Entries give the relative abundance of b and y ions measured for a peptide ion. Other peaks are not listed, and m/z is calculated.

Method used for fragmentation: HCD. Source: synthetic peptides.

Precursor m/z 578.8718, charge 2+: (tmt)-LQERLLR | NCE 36
175.119 100 y(1)
288.203 8 y(2)
343.254 21 b(1)
378.732 15 b(4)^2
401.287 21 y(3)
435.274 7 b(5)^2
471.313 13 b(2)
557.388 21 y(4)
600.355 28 b(3)
756.457 13 b(4)
814.489 9 y(6)
869.541 7 b(5)
982.625 44 b(6)

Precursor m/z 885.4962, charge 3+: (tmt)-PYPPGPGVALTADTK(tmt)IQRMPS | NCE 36
203.103 15 y(2)
490.286 100 b(2)
587.339 7 b(3)
595.350 58 y(8)^2
618.303 8 y(5)
652.863 7 y(9)^2
688.382 8 y(10)^2
738.906 8 y(11)^2
741.413 24 b(5)
795.448 9 y(12)^2
830.966 12 y(13)^2
895.488 16 b(7)
957.538 6 y(16)^2
962.551 7 b(15)^2
986.048 19 y(17)^2
994.556 7 b(8)
1034.575 28 y(18)^2
1065.593 8 b(9)
1083.101 83 y(19)^2
1189.693 17 y(8)
1375.756 5 y(10)
1465.789 7 b(13)
1476.804 5 y(11)

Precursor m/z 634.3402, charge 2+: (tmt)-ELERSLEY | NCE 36
182.081 38 y(1)
311.124 7 y(2)
359.213 45 b(1)
379.224 69 b(4)^2
422.740 35 b(5)^2
472.297 47 b(2)
479.282 27 b(6)^2
543.803 100 b(7)^2
601.339 80 b(3)
667.341 42 y(5)
757.441 7 b(4)
796.384 18 y(6)
844.473 5 b(5)
909.468 75 y(7)
1086.599 5 b(7)

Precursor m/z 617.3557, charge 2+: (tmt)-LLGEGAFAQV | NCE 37
118.086 3 y(1)
246.145 7 y(2)
317.182 2 y(3)
343.254 11 b(1)
456.338 11 b(2)
513.360 8 b(3)
642.402 11 b(4)
699.424 47 b(5)
770.461 100 b(6)
917.529 33 b(7)
988.567 11 b(8)

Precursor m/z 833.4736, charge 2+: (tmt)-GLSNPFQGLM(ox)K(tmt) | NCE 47
287.192 100 b(1)
376.276 36 y(1)
400.276 52 b(2)
487.308 40 b(3)
523.311 1 y(2)
601.351 63 b(4)
698.403 8 b(5)
845.472 7 b(6)
973.530 4 b(7)
1030.552 3 b(8)

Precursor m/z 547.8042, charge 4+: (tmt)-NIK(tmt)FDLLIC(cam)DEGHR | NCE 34
175.119 7 y(1)
307.138 1 y(5)^2
312.178 2 y(2)
344.213 2 b(1)
369.199 11 y(3)
387.153 11 y(6)^2
407.781 18 b(3)^2
443.695 5 y(7)^2
481.315 4 b(4)^2
498.242 16 y(4)
500.237 1 y(8)^2
538.829 98 b(5)^2
595.371 100 b(6)^2
613.269 20 y(5)
651.913 84 b(7)^2
708.455 13 b(8)^2
773.299 37 y(6)
845.984 2 b(10)^2
886.384 10 y(7)
999.468 1 y(8)

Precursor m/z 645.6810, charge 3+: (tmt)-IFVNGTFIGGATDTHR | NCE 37
175.119 19 y(1)
312.178 4 y(2)
315.154 2 y(5)^2
343.254 14 b(1)
350.672 1 y(6)^2
379.183 2 y(7)^2
407.694 4 y(8)^2
413.226 29 y(3)
464.236 1 y(9)^2
490.323 28 b(2)
528.253 5 y(4)
589.391 26 b(3)
629.300 10 y(5)
700.337 5 y(6)
703.434 16 b(4)
757.359 22 y(7)
760.456 21 b(5)
814.380 100 y(8)
861.503 44 b(6)
927.464 23 y(9)
1008.572 18 b(7)
1074.533 7 y(10)
1121.656 1 b(8)

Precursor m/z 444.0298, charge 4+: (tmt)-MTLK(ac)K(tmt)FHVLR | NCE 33
175.119 26 y(1)
262.669 33 y(4)^2
288.203 28 y(2)
336.203 12 y(5)^2
343.557 3 y(6)^3
361.211 10 b(1)
368.240 4 b(5)^3
373.228 3 b(4)^2
387.271 76 y(3)
400.259 7 y(7)^3
437.954 5 y(8)^3
462.258 38 b(2)
462.949 19 b(7)^3
471.636 6 y(9)^3
495.972 4 b(8)^3
514.832 54 y(6)^2
524.330 61 y(4)
533.667 4 b(9)^3
551.857 100 b(5)^2
575.342 16 b(3)
599.885 31 y(7)^2
625.391 46 b(6)^2
656.427 8 y(8)^2
671.399 25 y(5)
693.920 6 b(7)^2
706.951 16 y(9)^2
745.448 6 b(4)

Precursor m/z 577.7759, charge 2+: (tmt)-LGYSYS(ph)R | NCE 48
175.119 60 y(1)
343.254 44 b(1)
400.276 100 b(2)
563.339 56 b(3)
650.371 21 b(4)